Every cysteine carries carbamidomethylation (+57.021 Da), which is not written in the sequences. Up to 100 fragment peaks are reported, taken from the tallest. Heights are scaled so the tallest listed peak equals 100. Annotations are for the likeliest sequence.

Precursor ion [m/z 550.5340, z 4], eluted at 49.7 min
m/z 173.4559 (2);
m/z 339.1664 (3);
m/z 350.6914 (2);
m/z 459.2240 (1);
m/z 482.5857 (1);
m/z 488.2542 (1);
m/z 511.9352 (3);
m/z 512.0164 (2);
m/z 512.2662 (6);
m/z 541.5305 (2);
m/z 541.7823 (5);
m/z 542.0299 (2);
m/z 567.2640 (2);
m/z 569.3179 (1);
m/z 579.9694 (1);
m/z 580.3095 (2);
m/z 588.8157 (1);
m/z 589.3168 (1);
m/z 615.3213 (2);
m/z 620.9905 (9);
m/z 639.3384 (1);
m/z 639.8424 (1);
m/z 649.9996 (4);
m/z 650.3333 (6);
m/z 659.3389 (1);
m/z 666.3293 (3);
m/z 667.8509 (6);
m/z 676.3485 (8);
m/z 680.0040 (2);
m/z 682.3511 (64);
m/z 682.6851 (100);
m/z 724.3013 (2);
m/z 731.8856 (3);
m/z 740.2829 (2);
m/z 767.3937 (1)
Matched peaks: [(588.8157, "y10^2"), (639.3384, "y11^2"), (667.8509, "y12^2"), (731.8856, "y13^2"), (488.2542, "y13^3"), (767.3937, "y14^2"), (511.9352, "y14^3"), (620.9905, "y17^3"), (649.9996, "y18^3"), (682.3511, "y19^3"), (512.0164, "y19^4"), (339.1664, "b4"), (567.2640, "b6"), (666.3293, "b7"), (659.3389, "y12-NH3^2"), (589.3168, "y10^2 13C"), (639.8424, "y11^2 13C"), (650.3333, "y18^3 13C"), (682.6851, "y19^3 13C")]
Ranking:
- GPPSPMVAQGTQTPHRPSTPR, 0.90
Monoisotopic mass: 2198.1015 Da
Error: +2.5 ppm
Matched intensity: 84%
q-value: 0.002
Protein match: Protein bassoon (Bsn, O88737)
Residues: 1527-1547
Species: Mus musculus
Neutral mass: 2198.107 Da
Peptide ends: one end was not made by the enzyme

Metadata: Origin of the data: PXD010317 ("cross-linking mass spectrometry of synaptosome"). In terms of species, the sample is from Mus musculus. Sample details: run type: fraction series; strain: C57BL/6; material: cerebellum; extract: synaptosome fraction; treatment: DSSO cross-linking; fraction: SCX fraction 18. Protease for the digest: trypsin. The mass spectrometer used was LTQ Orbitrap Elite, with CID as the fragmentation method.